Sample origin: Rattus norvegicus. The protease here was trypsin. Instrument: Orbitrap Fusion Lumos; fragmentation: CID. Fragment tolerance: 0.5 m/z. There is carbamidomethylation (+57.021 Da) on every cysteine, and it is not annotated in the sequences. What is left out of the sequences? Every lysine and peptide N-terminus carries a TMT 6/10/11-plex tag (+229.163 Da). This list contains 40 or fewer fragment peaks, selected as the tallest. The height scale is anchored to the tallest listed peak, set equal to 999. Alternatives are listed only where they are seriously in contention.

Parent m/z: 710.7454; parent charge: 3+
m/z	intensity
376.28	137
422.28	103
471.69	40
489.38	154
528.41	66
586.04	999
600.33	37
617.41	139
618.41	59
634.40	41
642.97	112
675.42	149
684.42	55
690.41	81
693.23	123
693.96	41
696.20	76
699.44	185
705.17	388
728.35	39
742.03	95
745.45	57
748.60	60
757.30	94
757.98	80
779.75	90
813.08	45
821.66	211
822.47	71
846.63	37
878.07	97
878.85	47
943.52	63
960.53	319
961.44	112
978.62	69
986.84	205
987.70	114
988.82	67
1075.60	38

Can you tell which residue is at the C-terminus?
Lysine (K)

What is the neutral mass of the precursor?
The expression (m/z − 1.00728) × 3 evaluates to 2129.214 Da.

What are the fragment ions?
376.28 y1, 422.28 b5++, 489.38 y2, 528.41 b7++, 586.04 b8++, 600.33 y3-NH3, 617.41 y3, 618.41 y3 isotope, 642.97 b9++, 684.42 b10-H2O++, 693.23 b10++, 705.17 precursor-H2O+++, 745.45 y4, 748.60 b11-H2O++, 757.30 b11++, 821.66 b12++, 846.63 y5, 878.07 b13++, 943.52 y6-NH3, 960.53 y6, 961.44 y6 isotope, 1075.60 y7

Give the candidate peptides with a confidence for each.
TQRVEVLDNTQQLK - 0.99